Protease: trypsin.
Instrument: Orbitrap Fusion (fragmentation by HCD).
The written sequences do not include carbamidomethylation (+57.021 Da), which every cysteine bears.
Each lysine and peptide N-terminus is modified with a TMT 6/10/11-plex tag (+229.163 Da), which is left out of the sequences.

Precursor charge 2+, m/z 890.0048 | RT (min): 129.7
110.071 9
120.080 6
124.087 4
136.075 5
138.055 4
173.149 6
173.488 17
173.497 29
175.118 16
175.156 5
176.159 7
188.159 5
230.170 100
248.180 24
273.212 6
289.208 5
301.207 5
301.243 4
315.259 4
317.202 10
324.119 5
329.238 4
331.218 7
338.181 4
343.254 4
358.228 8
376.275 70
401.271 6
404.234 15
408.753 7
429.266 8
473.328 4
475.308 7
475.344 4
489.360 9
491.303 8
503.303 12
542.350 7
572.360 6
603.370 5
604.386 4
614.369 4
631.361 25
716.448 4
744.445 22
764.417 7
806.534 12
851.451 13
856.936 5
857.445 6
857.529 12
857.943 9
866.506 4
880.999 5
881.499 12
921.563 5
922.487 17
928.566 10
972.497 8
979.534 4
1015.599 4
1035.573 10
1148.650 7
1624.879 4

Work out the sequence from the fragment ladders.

Precursor neutral mass is 1777.995 Da (m/z 890.0048, charge state 2+).

Reading from the C-terminal end, the y series starts at water plus a proton (19.018):
y1 376.275: +357.257 = K(+229.16)
y2 491.303: +115.028 = D
y3 604.386: +113.083 = L/I
y4 764.417: +160.031 = C(+57.02)
y5 851.451: +87.034 = S
y6 922.487: +71.036 = A
y7 1035.573: +113.086 = L/I
y8 1148.650: +113.077 = L/I
End of the y ladder to MH+: 630.35 = a gap, not read here

We read the b series from the N-terminus, starting from a proton (1.007):
b1 317.202: +316.195 = S with the terminal +229.16
b2 404.234: +87.032 = S
b3 503.303: +99.069 = V
b4 631.361: +128.058 = Q
b5 744.445: +113.084 = L/I
b6 857.529: +113.084 = L/I
b7 928.566: +71.037 = A
b8 1015.599: +87.033 = S

Peptide match SSVQLLASCIDK; calc. mass 1778.001 Da. The masses do not tell L from I, so that choice is not read from the ladders.

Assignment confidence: secure, 99%
Peak identities: 376.275 y1, 491.303 y2, 604.386 y3, 764.417 y4, 851.451 y5, 922.487 y6, 1035.573 y7, 1148.650 y8, 317.202 b1, 404.234 b2, 503.303 b3, 631.361 b4, 744.445 b5, 857.529 b6, 928.566 b7, 1015.599 b8, 289.208 a1, 475.308 a3, 603.370 a4, 716.448 a5, 880.999 p-18(2+), 881.499 p-17(2+), 230.170 tag ion